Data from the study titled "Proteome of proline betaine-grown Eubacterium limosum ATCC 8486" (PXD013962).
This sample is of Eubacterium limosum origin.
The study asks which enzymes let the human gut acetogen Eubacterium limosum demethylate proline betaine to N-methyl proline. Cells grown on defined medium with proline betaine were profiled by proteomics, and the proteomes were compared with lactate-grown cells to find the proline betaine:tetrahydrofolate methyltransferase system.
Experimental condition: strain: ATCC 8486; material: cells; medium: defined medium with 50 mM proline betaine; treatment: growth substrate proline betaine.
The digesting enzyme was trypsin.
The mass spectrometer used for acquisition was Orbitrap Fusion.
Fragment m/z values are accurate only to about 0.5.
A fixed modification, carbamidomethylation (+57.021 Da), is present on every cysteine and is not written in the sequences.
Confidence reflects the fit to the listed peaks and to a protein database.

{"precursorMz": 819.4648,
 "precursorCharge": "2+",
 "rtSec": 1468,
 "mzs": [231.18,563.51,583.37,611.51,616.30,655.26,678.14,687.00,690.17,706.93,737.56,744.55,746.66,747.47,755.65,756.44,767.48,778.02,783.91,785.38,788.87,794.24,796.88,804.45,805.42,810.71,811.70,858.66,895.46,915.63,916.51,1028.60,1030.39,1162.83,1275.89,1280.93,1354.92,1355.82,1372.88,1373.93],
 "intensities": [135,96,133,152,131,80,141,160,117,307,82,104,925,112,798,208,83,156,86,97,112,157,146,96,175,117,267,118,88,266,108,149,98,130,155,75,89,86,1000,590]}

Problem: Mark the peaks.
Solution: 563.51 is y5, 678.14 is y14-18^2, 687.00 is y14^2, 690.17 is b14^2, 746.66 is b15^2 or y15-18^2, 755.65 is y15^2, 810.71 is precursor-18^2, 858.66 is b9-17, 1162.83 is b12 or y12, 1275.89 is y13, 1354.92 is y14-18, 1355.82 is y14-18 iso1, 1372.88 is y14, 1373.93 is y14 iso1

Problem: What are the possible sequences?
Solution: KHPLTGIAGSLSESIK - 0.99

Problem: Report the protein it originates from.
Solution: RNase adapter RapZ (rapZ, A0AAC9QVF3), residues 105 to 120; the same sequence is also encoded elsewhere (other genes: 1).

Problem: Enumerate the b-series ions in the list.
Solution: b14.